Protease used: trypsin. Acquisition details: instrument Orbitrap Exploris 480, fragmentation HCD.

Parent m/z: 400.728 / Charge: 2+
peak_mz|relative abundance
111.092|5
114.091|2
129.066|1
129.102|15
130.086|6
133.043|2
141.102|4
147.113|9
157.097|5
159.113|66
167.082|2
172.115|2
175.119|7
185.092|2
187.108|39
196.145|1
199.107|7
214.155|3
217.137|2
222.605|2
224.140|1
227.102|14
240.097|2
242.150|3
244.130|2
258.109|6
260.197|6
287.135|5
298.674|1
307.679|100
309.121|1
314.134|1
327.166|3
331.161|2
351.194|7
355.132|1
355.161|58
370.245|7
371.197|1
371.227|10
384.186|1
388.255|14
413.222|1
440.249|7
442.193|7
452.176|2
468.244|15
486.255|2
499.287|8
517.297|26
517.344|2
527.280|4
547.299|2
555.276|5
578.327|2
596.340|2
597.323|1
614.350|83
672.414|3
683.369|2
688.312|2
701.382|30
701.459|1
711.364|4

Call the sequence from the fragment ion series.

Precursor (2+) at m/z 400.728: neutral mass 799.441 Da.

y-ion series, C-terminus onward, starting at 19.018 (water plus a proton):
y1 147.113: +128.095 = K
y2 260.197: +113.084 = L/I
y3 388.255: +128.058 = Q
y4 517.297: +129.042 = E
y5 614.350: +97.053 = P
y6 701.382: +87.032 = S
Between the last y ion and the whole peptide (MH+): 99.07 = V

matched_peptide = VSPEQIK; calculated_mass = 799.444 Da. The ladders do not distinguish L from I.

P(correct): 0.99
Fragment ions: 129.102 is y1-H2O, 130.086 is y1-NH3, 147.113 is y1, 157.097 is int. SP-CO, 159.113 is a2, 167.082 is int. SP-H2O, 185.092 is int. SP, 187.108 is b2, 199.107 is int. PE-CO, 214.155 is int. QI-CO, 227.102 is int. PE, 240.097 is int. EQ-H2O, 242.150 is int. QI, 258.109 is int. EQ, 260.197 is y2, 298.674 is y5-H2O 2+, 307.679 is y5 2+, 314.134 is int. SPE, 351.194 is y6 2+, 355.161 is int. PEQ, 370.245 is y3-H2O, 371.227 is y3-NH3, 388.255 is y3, 442.193 is int. SPEQ, 468.244 is int. PEQI, 499.287 is y4-H2O, 517.297 is y4, 596.340 is y5-H2O, 597.323 is y5-NH3, 614.350 is y5, 683.369 is y6-H2O, 701.382 is y6